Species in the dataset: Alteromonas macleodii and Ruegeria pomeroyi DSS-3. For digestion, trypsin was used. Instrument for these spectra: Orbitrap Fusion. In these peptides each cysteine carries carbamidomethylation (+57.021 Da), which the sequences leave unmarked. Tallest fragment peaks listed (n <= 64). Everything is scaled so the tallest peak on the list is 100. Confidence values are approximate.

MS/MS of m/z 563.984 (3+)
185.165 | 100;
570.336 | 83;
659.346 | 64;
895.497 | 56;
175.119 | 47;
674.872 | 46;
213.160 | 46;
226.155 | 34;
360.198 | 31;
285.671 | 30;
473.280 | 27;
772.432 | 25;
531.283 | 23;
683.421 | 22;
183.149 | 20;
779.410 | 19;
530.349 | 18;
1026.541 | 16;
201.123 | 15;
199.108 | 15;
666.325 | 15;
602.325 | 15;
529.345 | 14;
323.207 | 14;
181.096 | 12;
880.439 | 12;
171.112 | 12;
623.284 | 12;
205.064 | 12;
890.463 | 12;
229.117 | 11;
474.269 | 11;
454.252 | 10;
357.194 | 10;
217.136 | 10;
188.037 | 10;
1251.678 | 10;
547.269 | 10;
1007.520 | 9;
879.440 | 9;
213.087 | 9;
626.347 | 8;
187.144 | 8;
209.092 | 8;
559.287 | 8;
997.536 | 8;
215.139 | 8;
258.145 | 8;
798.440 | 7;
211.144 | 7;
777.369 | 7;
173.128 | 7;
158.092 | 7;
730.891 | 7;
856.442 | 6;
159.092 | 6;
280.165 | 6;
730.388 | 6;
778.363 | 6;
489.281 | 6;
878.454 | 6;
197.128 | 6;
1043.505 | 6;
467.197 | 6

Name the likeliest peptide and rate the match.
LVEPPKMPDLPIANR
Est. probability: 99%

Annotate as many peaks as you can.
y1-NH3 158.092, y1 175.119, int. LP-CO 183.149, a2 185.165, int. VE-CO 201.123, int. LP 211.144, int. PD 213.087, b2 213.160, int. PK 226.155, int. VE 229.117, y5(2+) 285.671, int. PPK 323.207, int. PKM 357.194, y3 360.198, y4 473.280, y5 570.336, y11(2+) 626.347, int. PPKMPD 666.325, y12(2+) 674.872, y6 683.421, y13-H2O(2+) 730.388, y13-H2O(2+) M+1 730.891, y7 798.440, y8 895.497, b9 1007.520, y9 1026.541, y11 1251.678

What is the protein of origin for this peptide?
Muticopper oxidase domain protein (SPO3671, Q5LM92, Ruegeria pomeroyi), residues 374 to 388.

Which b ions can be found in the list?
b2 and b9.